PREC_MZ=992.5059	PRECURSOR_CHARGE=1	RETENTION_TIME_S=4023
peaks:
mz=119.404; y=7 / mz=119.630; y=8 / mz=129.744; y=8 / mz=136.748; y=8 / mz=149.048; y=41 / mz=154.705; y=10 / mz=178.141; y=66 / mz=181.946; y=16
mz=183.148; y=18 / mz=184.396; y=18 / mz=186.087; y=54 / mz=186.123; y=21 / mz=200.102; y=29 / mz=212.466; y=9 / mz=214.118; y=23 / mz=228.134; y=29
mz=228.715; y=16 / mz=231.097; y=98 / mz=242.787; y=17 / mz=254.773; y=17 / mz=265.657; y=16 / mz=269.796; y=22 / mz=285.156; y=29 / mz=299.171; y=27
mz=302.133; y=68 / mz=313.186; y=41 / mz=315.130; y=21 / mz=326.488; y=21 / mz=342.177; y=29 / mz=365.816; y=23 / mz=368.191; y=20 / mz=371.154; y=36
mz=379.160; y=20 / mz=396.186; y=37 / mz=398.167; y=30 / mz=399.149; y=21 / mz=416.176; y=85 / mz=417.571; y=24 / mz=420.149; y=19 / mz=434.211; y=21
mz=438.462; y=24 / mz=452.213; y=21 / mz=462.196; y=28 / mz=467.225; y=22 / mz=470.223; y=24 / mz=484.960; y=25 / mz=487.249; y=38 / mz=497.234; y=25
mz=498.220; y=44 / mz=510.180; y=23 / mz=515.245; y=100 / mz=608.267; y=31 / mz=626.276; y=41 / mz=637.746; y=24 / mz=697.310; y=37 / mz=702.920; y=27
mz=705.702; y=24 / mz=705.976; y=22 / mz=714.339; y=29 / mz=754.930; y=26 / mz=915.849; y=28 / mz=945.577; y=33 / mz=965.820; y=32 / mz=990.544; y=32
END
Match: TEANVQALF
How sure: very high, 98%
Molecular formula: C44H69N11O15
Mass error: +1.2 ppm
Explained intensity: 41%
Protein: Kelch repeat and BTB domain-containing protein 8 (KBTBD8, Q8NFY9)
Organism: Homo sapiens
Neutral mass: 991.499 Da
Ions assigned:
mz,ion
231.097,b2
302.133,b3
416.176,b4
515.245,b5
714.339,b7
398.167,b4-H2O
399.149,b4-NH3
497.234,b5-H2O
498.220,b5-NH3
626.276,b6-NH3
697.310,b7-NH3
487.249,a5
285.156,internal ANV
299.171,internal VQA
313.186,internal QAL
315.130,internal EAN
342.177,internal NVQ

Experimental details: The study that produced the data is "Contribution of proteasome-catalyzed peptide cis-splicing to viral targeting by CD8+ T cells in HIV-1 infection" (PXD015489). Source species: Homo sapiens. Conditions of this sample: strain: C8166; material: T cell line cells; treatment: HIV-1 IIIB infection; extract: HLA class I-bound peptides (W6/32 immunoprecipitation). Sample preparation did not include digestion with a protease. Mass spectrometer used: Orbitrap Fusion Lumos.